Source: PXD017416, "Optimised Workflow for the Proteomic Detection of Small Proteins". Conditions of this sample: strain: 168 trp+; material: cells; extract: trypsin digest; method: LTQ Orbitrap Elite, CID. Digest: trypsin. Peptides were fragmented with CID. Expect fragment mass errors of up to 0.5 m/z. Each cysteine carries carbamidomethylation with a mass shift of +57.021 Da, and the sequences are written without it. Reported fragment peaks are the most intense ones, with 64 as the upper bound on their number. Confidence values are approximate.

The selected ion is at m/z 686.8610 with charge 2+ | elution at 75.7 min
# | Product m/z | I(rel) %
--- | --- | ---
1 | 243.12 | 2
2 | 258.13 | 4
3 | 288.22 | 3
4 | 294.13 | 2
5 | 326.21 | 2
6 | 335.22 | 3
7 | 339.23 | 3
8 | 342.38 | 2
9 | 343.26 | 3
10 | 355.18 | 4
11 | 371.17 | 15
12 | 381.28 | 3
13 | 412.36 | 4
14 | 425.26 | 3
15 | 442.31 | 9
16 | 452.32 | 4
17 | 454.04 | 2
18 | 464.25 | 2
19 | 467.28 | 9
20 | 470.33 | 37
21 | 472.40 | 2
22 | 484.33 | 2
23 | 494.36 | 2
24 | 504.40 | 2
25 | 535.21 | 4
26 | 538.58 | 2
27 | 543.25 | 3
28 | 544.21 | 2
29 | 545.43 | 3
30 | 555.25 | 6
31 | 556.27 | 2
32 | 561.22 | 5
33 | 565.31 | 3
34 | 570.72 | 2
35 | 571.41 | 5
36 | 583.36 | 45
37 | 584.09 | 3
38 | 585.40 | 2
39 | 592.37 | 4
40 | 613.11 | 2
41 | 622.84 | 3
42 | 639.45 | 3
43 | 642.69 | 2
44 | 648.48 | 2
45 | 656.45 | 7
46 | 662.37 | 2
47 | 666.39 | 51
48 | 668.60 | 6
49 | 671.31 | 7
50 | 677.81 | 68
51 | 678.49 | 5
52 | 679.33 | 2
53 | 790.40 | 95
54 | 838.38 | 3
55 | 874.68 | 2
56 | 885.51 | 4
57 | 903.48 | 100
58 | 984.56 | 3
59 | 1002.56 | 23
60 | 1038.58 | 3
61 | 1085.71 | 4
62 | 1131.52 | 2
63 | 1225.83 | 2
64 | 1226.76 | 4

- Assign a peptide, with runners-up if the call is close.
  GAELVLTPGAEGMK
Estimated confidence: 99%

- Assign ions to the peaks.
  {"258.13": "b3", "335.22": "y3", "343.26": "a4", "371.17": "b4", "442.31": "a5", "464.25": "y4", "470.33": "b5", "535.21": "y5", "565.31": "b6-H2O", "583.36": "b6", "592.37": "y6", "622.84": "y12²⁺", "656.45": "a7", "666.39": "b7-H2O", "671.31": "y7-H2O", "677.81": "parent-H2O²⁺", "790.40": "y8", "838.38": "b9", "885.51": "y9-H2O", "903.48": "y9", "984.56": "y10-H2O", "1002.56": "y10", "1038.58": "b11"}

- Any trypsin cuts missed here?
  Missed sites: 0.

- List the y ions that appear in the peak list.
  y3, y4, y5, y6, y8, y9, y10 and y12.